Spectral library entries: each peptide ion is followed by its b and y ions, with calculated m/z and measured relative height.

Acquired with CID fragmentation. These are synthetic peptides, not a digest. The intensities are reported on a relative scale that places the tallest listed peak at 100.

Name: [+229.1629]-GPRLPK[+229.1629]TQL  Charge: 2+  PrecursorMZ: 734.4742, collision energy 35
287.192 / 4 (b1)
540.346 / 18 (b3)
554.374 / 20 (b6++)
591.382 / 9 (y8++)
604.898 / 12 (b7++)
653.430 / 7 (b4)
668.927 / 100 (b8++)
718.466 / 4 (y4)
815.519 / 30 (y5)
928.603 / 16 (y6)
1107.740 / 1 (b6)
1181.757 / 4 (y8)

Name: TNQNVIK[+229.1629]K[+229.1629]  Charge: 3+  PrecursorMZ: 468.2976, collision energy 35
216.098 / 7 (b2)
344.156 / 4 (b3)
367.270 / 55 (y2++)
376.276 / 25 (y1)
423.812 / 100 (y3++)
458.199 / 13 (b4)
473.347 / 14 (y4++)
514.309 / 9 (b7++)
530.368 / 59 (y5++)
557.268 / 19 (b5)
594.397 / 30 (y6++)
651.419 / 1 (y7++)
670.352 / 4 (b6)

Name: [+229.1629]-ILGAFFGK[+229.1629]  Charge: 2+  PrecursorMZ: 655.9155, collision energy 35
343.254 / 42 (b1)
376.276 / 5 (y1)
433.297 / 32 (y2)
456.338 / 24 (b2)
484.792 / 8 (y7++)
513.360 / 12 (b3)
580.366 / 30 (y3)
584.397 / 39 (b4)
727.434 / 15 (y4)
731.465 / 28 (b5)
798.471 / 22 (y5)
855.493 / 27 (y6)
878.534 / 13 (b6)
935.555 / 7 (b7)
968.577 / 100 (y7)

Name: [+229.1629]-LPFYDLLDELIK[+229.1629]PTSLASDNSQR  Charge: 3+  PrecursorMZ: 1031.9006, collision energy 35
343.254 / 13 (b1)
390.210 / 1 (y3)
489.236 / 1 (y9++)
504.252 / 19 (y4)
587.375 / 3 (b3)
619.279 / 1 (y5)
706.311 / 3 (y6)
750.439 / 4 (b4)
766.915 / 12 (y12++)
777.349 / 3 (y7)
823.457 / 5 (y13++)
865.466 / 20 (b5)
879.999 / 7 (y14++)
890.433 / 2 (y8)
944.521 / 20 (y15++)
960.068 / 34 (b12++)
977.465 / 4 (y9)
978.550 / 7 (b6)
1002.034 / 4 (y16++)
1058.576 / 2 (y17++)
1059.119 / 3 (b14++)
1078.512 / 2 (y10)
1091.634 / 3 (b7)
1102.635 / 2 (b15++)
1115.118 / 26 (y18++)
1159.177 / 4 (b16++)
1172.631 / 3 (y19++)
1175.565 / 48 (y11)
1194.695 / 4 (b17++)
1206.661 / 18 (b8)
1238.211 / 2 (b18++)
1254.163 / 3 (y20++)
1295.725 / 29 (b19++)
1327.697 / 2 (y21++)
1335.703 / 7 (b9)
1352.746 / 2 (b20++)
1376.224 / 100 (y22++)
1448.787 / 5 (b10)
1460.291 / 4 (b22++)
1532.823 / 10 (y12)
1561.871 / 6 (b11)
1645.907 / 2 (y13)
1888.034 / 2 (y15)

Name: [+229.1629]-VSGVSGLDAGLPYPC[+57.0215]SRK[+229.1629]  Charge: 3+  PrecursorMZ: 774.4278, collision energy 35
329.239 / 9 (b1)
376.276 / 6 (y1)
416.271 / 7 (b2)
438.750 / 11 (y5++)
473.292 / 11 (b3)
520.281 / 2 (y6++)
568.808 / 43 (y7++)
572.361 / 21 (b4)
619.409 / 2 (y3)
625.350 / 5 (y8++)
653.861 / 9 (y9++)
659.393 / 10 (b5)
689.379 / 100 (y10++)
716.414 / 14 (b6)
746.893 / 6 (y11++)
779.440 / 3 (y4)
803.435 / 3 (y12++)
829.498 / 9 (b7)
831.945 / 6 (y13++)
875.461 / 19 (y14++)
876.492 / 29 (y5)
924.996 / 2 (y15++)
944.525 / 72 (b8)
953.506 / 7 (y16++)
973.504 / 5 (b17++)
997.022 / 27 (y17++)
1015.562 / 5 (b9)
1039.556 / 5 (y6)
1072.584 / 31 (b10)
1136.608 / 58 (y7)
1185.668 / 20 (b11)
1249.693 / 1 (y8)
1306.714 / 4 (y9)
1377.751 / 4 (y10)
1445.784 / 2 (b13)
1492.778 / 1 (y11)

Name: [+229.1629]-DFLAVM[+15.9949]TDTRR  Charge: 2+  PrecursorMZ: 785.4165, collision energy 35
345.197 / 22 (b1)
432.268 / 56 (y3)
605.350 / 11 (b3)
613.322 / 100 (y10++)
676.387 / 33 (b4)
698.361 / 22 (b10++)
775.455 / 22 (b5)
1138.565 / 67 (b8)
1225.636 / 11 (y10)
1395.714 / 44 (b10)

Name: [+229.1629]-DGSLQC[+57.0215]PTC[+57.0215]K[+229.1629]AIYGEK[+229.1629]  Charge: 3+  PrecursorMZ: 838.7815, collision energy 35
345.197 / 25 (b1)
376.276 / 71 (y1)
402.219 / 12 (b2)
489.251 / 21 (b3)
505.318 / 29 (y2)
562.340 / 62 (y3)
602.335 / 21 (b4)
633.895 / 17 (y7++)
713.910 / 25 (y8++)
725.403 / 83 (y4)
730.393 / 38 (b5)
764.434 / 17 (y9++)
803.410 / 100 (b10++)
812.960 / 71 (y10++)
890.424 / 50 (b6)
892.976 / 42 (y11++)
895.471 / 79 (b12++)
909.524 / 33 (y6)
957.005 / 38 (y12++)
977.002 / 50 (b13++)
987.477 / 21 (b7)
1005.513 / 21 (b14++)
1013.547 / 17 (y13++)
1057.063 / 17 (y14++)
1070.034 / 25 (b15++)
1085.574 / 67 (y15++)
1088.524 / 12 (b8)
1248.555 / 8 (b9)
1266.782 / 8 (y7)
1624.913 / 4 (y10)